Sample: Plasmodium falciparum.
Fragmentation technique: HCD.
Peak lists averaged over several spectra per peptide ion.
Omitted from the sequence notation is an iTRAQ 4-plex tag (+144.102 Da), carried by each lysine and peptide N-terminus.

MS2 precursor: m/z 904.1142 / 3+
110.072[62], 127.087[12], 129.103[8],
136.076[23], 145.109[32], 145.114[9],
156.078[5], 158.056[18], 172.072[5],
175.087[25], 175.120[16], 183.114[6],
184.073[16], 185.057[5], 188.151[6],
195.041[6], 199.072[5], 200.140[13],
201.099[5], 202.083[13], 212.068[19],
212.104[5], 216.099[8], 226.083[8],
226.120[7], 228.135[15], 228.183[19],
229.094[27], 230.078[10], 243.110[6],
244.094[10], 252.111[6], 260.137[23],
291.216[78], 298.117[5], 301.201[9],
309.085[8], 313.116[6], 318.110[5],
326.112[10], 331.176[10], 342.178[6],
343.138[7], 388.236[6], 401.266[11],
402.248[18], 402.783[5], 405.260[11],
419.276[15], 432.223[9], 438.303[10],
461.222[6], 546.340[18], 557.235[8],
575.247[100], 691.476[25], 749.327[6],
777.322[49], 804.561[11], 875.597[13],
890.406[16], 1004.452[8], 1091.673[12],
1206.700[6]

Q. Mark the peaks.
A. 291.22 y1+ | 419.28 y2+ | 691.48 y3+ | 804.56 y4+ | 402.78 y4++ | 875.60 y5+ | 438.30 y5++ | 1091.67 y7+ | 546.34 y7++ | 1206.70 y8+ | 260.14 b1+ | 331.18 b2+ | 575.25 b4+ | 777.32 b5+ | 890.41 b6+ | 1004.45 b7+ | 401.27 y2-H2O+ | 402.25 y2-NH3+ | 557.24 b4-H2O+ | 432.22 a3+ | 749.33 a5+ | 184.07 internal-NS-H2O | 200.14 internal-LN-CO | 201.10 internal-NN-CO | 202.08 internal-NS | 228.14 internal-LN | 229.09 internal-NN | 318.11 internal-DW(+15.99) | 342.18 internal-LNN | 343.14 internal-NNN | 145.11 tag ion

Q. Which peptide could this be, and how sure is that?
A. DAEDW(+15.99)LNNNSNADSEALKQK [high, 99%]

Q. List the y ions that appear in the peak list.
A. y1, y2, y3, y4, y5, y7 and y8.